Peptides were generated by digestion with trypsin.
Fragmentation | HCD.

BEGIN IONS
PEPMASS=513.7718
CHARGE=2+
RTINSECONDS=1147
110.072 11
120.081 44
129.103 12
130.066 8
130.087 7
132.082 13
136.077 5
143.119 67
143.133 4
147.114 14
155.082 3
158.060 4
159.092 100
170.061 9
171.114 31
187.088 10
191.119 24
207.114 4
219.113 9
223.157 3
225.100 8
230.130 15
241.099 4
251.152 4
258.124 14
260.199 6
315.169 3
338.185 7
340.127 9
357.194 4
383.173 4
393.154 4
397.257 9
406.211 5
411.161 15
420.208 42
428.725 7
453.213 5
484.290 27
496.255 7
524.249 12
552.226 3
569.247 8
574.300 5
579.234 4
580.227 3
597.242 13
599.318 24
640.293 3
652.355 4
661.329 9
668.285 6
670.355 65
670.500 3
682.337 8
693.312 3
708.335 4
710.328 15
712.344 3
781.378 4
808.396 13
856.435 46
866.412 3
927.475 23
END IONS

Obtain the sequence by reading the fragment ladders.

With a charge of 2+, the precursor at m/z 513.7718 amounts to 1025.529 Da as a neutral molecule.

y series from the C-terminal end, starting value H2O + H+ (19.018):
y1 147.114: +128.096 = K
y2 260.199: +113.085 = L/I
y3 397.257: +137.058 = H
y4 484.290: +87.033 = S
y5 599.318: +115.028 = D
y6 670.355: +71.037 = A
y7 856.435: +186.080 = W
y8 927.475: +71.040 = A
Beyond the last y ion, up to the whole peptide (MH+): 99.06 = V

Beginning at a proton (1.007), read the b ions from the N-terminus:
b2 171.114: +170.107 = a gap that could be A + V, or G + L/I
b3 357.194: +186.080 = W

The peptide in the match is VAWADSHIK, at 1025.529 Da by calculation. Note that the steps do not separate L from I.

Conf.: very high, 99%
Assignments:
- 110.072: imm. H
- 129.103: y1-H2O
- 130.087: y1-NH3
- 143.119: a2
- 147.114: y1
- 159.092: imm. W
- 171.114: b2
- 223.157: internal-HI-CO
- 225.100: internal-SH
- 230.130: internal-AW-CO
- 251.152: internal-HI
- 258.124: internal-AW
- 260.199: y2
- 338.185: internal-SHI
- 340.127: internal-DSH
- 357.194: b3
- 397.257: y3
- 420.208: y7-NH3^2
- 428.725: y7^2
- 453.213: internal-DSHI
- 484.290: y4
- 599.318: y5
- 670.355: y6
- 856.435: y7
- 927.475: y8